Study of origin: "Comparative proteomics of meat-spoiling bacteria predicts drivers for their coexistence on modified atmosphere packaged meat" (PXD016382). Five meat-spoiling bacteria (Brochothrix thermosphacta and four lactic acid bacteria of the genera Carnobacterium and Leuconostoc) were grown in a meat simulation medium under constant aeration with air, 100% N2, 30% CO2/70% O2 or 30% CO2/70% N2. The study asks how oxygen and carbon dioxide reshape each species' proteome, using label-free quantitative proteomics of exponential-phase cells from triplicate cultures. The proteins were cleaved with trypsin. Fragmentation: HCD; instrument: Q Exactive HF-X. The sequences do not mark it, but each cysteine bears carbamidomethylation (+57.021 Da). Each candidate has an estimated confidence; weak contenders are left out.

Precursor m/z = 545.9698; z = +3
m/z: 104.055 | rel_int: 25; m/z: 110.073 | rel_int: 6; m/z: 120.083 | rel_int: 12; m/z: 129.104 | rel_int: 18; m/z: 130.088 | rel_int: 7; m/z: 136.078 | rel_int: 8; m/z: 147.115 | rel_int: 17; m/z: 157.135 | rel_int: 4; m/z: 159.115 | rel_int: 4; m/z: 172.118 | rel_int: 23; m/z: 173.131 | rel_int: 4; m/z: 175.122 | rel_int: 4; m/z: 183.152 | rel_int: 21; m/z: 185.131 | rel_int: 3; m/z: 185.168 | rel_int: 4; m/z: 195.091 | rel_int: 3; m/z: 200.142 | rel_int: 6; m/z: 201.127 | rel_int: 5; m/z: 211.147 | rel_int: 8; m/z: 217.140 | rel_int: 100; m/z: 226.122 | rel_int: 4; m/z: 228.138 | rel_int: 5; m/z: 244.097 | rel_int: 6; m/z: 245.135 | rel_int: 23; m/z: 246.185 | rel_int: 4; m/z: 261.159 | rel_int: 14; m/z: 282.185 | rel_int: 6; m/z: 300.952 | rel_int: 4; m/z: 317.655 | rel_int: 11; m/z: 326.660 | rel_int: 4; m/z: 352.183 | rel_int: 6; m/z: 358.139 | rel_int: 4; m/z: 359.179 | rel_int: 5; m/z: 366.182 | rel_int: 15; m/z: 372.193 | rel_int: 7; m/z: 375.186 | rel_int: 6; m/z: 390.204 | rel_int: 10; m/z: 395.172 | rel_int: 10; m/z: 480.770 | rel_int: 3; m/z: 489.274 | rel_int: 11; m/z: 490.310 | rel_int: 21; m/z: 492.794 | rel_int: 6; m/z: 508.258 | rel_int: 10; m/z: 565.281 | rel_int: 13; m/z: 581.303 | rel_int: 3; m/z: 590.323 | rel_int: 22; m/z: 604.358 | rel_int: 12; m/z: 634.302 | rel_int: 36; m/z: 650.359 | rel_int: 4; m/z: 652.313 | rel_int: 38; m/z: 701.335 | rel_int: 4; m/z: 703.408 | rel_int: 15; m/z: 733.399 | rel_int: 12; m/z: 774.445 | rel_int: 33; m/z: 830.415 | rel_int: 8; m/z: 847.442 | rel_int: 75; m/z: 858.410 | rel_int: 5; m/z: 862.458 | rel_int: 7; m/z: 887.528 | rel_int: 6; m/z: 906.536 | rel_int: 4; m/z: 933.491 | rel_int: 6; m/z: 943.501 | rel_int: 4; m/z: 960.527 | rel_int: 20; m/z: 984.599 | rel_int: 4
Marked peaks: y1+ +K at 147.115 | y2+ +N at 261.159 | y3+ +E at 390.204 | y4+ +V at 489.274 | y5+ +T at 590.323 | y6+ +L at 703.408 | y7+ +A at 774.445 | y8+ +I at 887.528 | y9++ +P at 492.794 | b2+ +HG at 195.091 | b4+ +EA at 395.172 | b5+ +L at 508.258 | b6+ +G at 565.281 | b7+ +S at 652.313 | b7++ at 326.660 | b8++ +P at 375.186 | b9+ +I at 862.458 | b10+ +A at 933.491 | y1-H2O+ at 129.104 | y1-NH3+ at 130.088 | y3-H2O+ at 372.193 | b7-H2O+ at 634.302 | b7-H2O++ at 317.655 | b8-H2O++ at 366.182 | int(AL-CO) at 157.135 | int(TV-CO) at 173.131 | int(PI-CO) at 183.152 | int(AL) at 185.131 | int(TV) at 201.127 | int(PI) at 211.147 | int(EN) at 244.097 | int(PIA) at 282.185 | Imm-H at 110.073
Proposed peptide: HGEALGSPIALTVENK, 99%
PTMs: none
Calculated monoisotopic mass: 1634.8628 Da
Precursor error: +15.1 ppm
Bonds covered: 13 of 15
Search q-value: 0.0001
From protein: Chorismate synthase (aroC, A0AAW9K5P3)
Location: 64-79
Precursor neutral mass: 1634.888 Da
Residues whose order the peaks leave open: H1-G2, E3-A4
Another precursor seems to contribute: MLNENPFVK, 2+, precursor 546.29. Ions: b2+ at 245.135 | y2+ at 246.185 | b3+ at 359.179 | y4+ at 490.310 | y6+ at 733.399 | y7+ at 847.442 | y8+ at 960.527